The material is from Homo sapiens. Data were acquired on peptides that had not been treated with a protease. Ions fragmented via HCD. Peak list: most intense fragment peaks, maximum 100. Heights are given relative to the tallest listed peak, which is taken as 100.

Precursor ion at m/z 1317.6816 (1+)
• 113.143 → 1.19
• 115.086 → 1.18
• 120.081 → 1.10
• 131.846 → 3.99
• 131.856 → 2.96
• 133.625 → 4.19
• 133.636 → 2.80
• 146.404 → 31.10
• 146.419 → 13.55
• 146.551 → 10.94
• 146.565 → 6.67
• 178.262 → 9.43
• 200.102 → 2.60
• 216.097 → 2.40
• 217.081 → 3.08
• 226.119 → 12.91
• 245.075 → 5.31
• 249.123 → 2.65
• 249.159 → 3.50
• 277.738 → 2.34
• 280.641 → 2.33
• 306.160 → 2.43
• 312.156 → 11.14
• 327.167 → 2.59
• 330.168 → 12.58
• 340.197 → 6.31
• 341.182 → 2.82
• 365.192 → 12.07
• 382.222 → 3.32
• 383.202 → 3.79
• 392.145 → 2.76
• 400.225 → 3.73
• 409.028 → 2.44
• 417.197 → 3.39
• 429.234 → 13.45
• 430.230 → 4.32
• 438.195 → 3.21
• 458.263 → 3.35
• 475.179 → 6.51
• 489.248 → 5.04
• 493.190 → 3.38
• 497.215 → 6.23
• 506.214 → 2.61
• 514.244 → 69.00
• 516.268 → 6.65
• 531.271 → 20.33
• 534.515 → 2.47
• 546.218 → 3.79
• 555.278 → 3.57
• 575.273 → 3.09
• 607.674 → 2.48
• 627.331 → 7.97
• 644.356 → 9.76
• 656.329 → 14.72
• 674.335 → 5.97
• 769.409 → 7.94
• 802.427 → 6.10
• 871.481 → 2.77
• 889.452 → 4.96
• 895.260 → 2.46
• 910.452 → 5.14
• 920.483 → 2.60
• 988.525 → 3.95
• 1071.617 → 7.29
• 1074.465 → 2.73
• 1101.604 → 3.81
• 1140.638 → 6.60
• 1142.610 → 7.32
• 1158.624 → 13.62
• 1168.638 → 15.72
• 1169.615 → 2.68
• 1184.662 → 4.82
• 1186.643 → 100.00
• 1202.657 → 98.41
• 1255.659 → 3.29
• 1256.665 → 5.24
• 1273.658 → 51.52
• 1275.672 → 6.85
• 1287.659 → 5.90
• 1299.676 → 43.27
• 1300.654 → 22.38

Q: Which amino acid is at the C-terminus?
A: M, methionine.

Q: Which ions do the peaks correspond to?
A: {"1202.66": "y11", "1299.68": "p-H2O", "1300.65": "p-NH3", "531.27": "y4", "1168.64": "b11", "656.33": "b7-H2O", "429.23": "b4", "330.17": "b3", "644.36": "y5", "769.41": "b8-H2O", "516.27": "b5", "1140.64": "a11", "802.43": "y7", "674.34": "b7", "889.45": "y8", "988.53": "y9", "1101.60": "y10", "555.28": "b6-H2O", "382.22": "int(PQR)", "217.08": "b2", "306.16": "y2"}

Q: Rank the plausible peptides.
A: DTIVSGTLPQRM, probability 99%

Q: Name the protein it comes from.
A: Fatty acid synthase (FASN, P49327), residues 2077 to 2088.

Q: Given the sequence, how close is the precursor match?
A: Using the theoretical m/z of 1317.6831, one obtains an error of -1.1 ppm.